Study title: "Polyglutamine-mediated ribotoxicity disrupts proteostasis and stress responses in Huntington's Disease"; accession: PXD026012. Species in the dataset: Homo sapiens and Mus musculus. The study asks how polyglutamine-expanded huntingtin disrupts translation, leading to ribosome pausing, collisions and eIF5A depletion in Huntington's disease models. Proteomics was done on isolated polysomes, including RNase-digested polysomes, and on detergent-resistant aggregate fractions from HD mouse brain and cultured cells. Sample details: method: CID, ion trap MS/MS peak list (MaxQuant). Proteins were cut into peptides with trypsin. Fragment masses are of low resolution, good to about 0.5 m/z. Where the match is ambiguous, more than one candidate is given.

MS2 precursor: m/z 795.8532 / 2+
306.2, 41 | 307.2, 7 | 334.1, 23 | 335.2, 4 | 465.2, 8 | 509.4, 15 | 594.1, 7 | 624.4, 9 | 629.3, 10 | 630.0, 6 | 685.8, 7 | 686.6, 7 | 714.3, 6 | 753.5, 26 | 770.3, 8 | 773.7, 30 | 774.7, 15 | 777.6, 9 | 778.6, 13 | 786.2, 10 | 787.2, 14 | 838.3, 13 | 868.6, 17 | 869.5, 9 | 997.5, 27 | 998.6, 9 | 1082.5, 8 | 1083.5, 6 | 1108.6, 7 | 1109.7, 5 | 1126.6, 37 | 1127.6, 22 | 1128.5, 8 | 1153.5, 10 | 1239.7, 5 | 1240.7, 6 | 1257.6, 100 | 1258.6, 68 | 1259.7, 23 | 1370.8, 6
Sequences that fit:
1) (+57.02)-YLMEEDEDAYKK 85%
PTMs: carbamidomethylation on the N-terminus
Elemental formula: C69H103N15O26S
Precursor mass error: -0.1 ppm
Bond coverage: 9 of 11
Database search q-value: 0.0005
Stretches of unproven order: Y10-K12
Ions assigned: a2 306.2, b2 334.1, b3 465.2, y4 509.4, y5 624.4, y10++ 629.3, y11++ 685.8, y6 753.5, p-H2O++ 787.2, b6 838.3, y7 868.6, y7 13C 869.5, y8 997.5, y8 13C 998.6, b8 1082.5, b8 13C 1083.5, y9-H2O 1108.6, y9-H2O 13C 1109.7, y9 1126.6, y9 13C 1127.6, b9 1153.5, y10-H2O 1239.7, y10-NH3 1240.7, y10 1257.6, y10 13C 1258.6, y11 1370.8